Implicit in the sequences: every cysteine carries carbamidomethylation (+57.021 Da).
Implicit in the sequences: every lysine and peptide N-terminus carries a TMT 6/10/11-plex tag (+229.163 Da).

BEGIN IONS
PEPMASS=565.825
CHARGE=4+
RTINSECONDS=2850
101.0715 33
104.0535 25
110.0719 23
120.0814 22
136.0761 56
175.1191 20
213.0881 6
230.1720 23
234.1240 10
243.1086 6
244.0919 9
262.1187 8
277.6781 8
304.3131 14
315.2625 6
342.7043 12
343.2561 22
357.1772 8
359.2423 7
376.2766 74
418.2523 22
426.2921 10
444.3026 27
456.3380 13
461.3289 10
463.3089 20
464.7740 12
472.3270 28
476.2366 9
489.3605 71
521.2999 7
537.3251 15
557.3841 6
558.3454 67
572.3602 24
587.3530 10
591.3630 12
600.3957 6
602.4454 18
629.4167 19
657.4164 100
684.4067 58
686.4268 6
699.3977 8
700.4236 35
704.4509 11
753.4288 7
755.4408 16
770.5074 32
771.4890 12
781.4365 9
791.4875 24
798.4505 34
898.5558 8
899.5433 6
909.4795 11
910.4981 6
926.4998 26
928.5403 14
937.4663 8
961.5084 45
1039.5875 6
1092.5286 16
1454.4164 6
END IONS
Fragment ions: y1 +K = 376.2766; y2 +S = 463.3089; y3 +Q = 591.3630; y4 +L = 704.4509; y5 +S = 791.4875; y6 +H = 928.5403; y6++ = 464.7740; y10++ = 699.3977; b1 +L = 343.2561; b2 +T = 444.3026; b3 +Q = 572.3602; b4 +Q = 700.4236; b2-H2O = 426.2921; a1 = 315.2625; int. NEL = 357.1772; immonium Q = 101.0715; immonium H = 110.0719; immonium Y = 136.0761; tag ion = 230.1720
ID: LTQQYNELLHSLQSK (very high)
PTMs: only the fixed ones | Elemental formula: C95[13C]8H168N24[15N]2O30 | Calculated monoisotopic mass: 2259.2629 Da | Share of listed intensity explained: 34% | Precursor neutral mass: 2259.271 Da

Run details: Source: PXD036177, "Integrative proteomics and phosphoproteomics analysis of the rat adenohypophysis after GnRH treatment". In terms of species, the sample is from Rattus norvegicus. Sample details: material: adenohypophysis; multiplexed conditions: negative control and GnRH (gonadorelin) treated. Cleaved with trypsin. Instrument = Q Exactive HF; fragmentation = HCD.